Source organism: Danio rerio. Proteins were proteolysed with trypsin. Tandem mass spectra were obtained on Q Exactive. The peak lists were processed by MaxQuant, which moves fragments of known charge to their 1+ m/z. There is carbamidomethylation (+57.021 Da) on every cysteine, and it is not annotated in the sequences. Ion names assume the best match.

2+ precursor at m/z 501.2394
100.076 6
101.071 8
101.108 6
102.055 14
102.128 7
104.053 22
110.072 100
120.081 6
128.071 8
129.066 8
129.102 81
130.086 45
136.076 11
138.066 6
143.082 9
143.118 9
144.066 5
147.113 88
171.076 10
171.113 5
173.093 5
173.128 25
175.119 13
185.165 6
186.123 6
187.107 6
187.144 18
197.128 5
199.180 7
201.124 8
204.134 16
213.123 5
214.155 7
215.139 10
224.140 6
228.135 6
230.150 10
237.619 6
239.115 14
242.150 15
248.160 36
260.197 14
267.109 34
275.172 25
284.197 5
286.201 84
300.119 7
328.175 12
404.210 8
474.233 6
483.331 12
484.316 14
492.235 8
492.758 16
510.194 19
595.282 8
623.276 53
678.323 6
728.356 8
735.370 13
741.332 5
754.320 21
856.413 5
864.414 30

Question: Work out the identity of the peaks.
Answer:
ion	m/z
imm K	101.108
imm E	102.055
imm M	104.053
imm H	110.072
y1-H2O	129.102
y1-NH3	130.086
y1	147.113
int NL	228.135
y2-H2O	230.150
a2	239.115
y2	248.160
b2	267.109
prec-H2O^2	492.235
b4	510.194
a5	595.282
b5	623.276
y6	735.370
b6	754.320
y7	864.414

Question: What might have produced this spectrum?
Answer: HEENLMTK
How sure: 99%
Alternatives: -

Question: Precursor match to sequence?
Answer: The calculated m/z is 501.2397, so the error is -0.5 ppm.

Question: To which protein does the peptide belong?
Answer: Large ribosomal subunit protein uL29 (rpl35, Q8JHJ1), residues 98 to 105.